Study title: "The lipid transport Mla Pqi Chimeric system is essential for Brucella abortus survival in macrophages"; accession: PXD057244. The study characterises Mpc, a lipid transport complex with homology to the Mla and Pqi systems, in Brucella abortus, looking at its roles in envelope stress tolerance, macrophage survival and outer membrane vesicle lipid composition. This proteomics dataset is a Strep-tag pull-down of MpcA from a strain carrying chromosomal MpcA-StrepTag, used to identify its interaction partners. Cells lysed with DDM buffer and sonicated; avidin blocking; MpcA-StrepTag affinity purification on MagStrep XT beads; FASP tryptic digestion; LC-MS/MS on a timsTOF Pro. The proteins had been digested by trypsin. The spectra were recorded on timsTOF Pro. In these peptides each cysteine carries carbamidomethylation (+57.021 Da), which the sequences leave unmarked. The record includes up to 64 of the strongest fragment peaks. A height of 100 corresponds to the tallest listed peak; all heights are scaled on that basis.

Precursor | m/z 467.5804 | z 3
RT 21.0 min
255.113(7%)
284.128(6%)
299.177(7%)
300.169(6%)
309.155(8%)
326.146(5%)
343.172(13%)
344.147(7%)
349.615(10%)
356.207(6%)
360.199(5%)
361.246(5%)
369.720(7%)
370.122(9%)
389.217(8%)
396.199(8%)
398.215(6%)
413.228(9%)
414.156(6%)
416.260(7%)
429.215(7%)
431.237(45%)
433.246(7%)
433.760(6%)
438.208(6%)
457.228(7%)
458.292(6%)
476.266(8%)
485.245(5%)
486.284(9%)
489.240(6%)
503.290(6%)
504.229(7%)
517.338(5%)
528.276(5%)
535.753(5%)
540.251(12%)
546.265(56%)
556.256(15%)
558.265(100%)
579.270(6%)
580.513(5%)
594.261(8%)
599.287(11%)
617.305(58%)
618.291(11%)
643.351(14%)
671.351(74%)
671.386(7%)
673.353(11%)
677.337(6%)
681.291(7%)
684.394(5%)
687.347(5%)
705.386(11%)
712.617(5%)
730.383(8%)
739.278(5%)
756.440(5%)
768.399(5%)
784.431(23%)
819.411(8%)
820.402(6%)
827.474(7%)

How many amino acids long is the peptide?
Residues: 13.

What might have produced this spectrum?
RQASDIIADAANR
Match confidence: 99%
Alternative assignments: none found

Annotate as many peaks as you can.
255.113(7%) unassigned
284.128(6%) unassigned
299.177(7%) unassigned
300.169(6%) unassigned
309.155(8%) y6++
326.146(5%) unassigned
343.172(13%) y3-NH3+
344.147(7%) unassigned
349.615(10%) unassigned
356.207(6%) b3+
360.199(5%) y3+
361.246(5%) unassigned
369.720(7%) unassigned
370.122(9%) unassigned
389.217(8%) unassigned
396.199(8%) unassigned
398.215(6%) unassigned
413.228(9%) y8-H2O++
414.156(6%) unassigned
416.260(7%) unassigned
429.215(7%) unassigned
431.237(45%) y4+
433.246(7%) unassigned
433.760(6%) unassigned
438.208(6%) unassigned
457.228(7%) unassigned
458.292(6%) unassigned
476.266(8%) unassigned
485.245(5%) unassigned
486.284(9%) unassigned
489.240(6%) unassigned
503.290(6%) unassigned
504.229(7%) unassigned
517.338(5%) unassigned
528.276(5%) unassigned
535.753(5%) unassigned
540.251(12%) b5-H2O+
546.265(56%) y5+
556.256(15%) unassigned
558.265(100%) b5+
579.270(6%) unassigned
580.513(5%) unassigned
594.261(8%) unassigned
599.287(11%) y6-H2O+
617.305(58%) y6+
618.291(11%) unassigned
643.351(14%) a6+
671.351(74%) b6+
671.386(7%) unassigned
673.353(11%) unassigned
677.337(6%) unassigned
681.291(7%) unassigned
684.394(5%) unassigned
687.347(5%) unassigned
705.386(11%) unassigned
712.617(5%) unassigned
730.383(8%) y7+
739.278(5%) unassigned
756.440(5%) a7+
768.399(5%) unassigned
784.431(23%) b7+
819.411(8%) unassigned
820.402(6%) unassigned
827.474(7%) unassigned

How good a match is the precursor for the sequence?
Theoretical m/z = 467.5795, thus error = +1.8 ppm.